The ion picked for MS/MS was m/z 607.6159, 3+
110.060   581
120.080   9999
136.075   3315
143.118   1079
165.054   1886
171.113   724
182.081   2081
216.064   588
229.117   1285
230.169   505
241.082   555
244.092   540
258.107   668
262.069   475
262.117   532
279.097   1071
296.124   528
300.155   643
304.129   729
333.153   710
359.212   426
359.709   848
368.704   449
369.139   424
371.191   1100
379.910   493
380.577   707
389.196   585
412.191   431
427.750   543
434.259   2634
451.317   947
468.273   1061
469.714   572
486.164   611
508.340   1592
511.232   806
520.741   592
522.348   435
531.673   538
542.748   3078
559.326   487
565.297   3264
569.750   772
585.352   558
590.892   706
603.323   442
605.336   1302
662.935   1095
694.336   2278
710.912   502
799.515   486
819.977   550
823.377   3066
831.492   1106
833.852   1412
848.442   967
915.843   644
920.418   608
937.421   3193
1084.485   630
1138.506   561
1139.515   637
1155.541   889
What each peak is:
  182.081 y1
  296.124 y2
  434.259 b1
  565.297 b2
  694.336 b3
  823.377 b4
  937.421 b5
  1084.485 b6
  1155.541 b7
  279.097 y2-NH3
  1138.506 b7-NH3
  143.118 internal-AV-CO
  171.113 internal-AV
  229.117 internal-VE
  244.092 internal-EN
  262.117 internal-NF
  300.155 internal-AVE
  333.153 internal-NFA
  371.191 internal-AVEA
  120.080 imm F
  136.075 imm Y
  1139.515 b7-NH3 isotope
Best hit: [TMTpro]-EMEENFAVEAANY
Confidence in the match: 99%
Competing matches: none
Modified residues: a TMTpro tag on the N-terminus | Theoretical neutral mass: 1819.8259 Da | Precursor error: -0.0 ppm | Explained intensity: 55% | Backbone bonds with an ion: 9 of 12 | Source protein: Vimentin (VIM, P08670) | Protein positions: 346-358 | Organism: Homo sapiens | Cleavage: one end was not made by the enzyme

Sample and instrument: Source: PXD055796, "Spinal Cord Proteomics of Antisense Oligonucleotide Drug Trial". Sample organism: Homo sapiens. Proteins were proteolysed with trypsin. Instrument: Orbitrap Astral, HCD.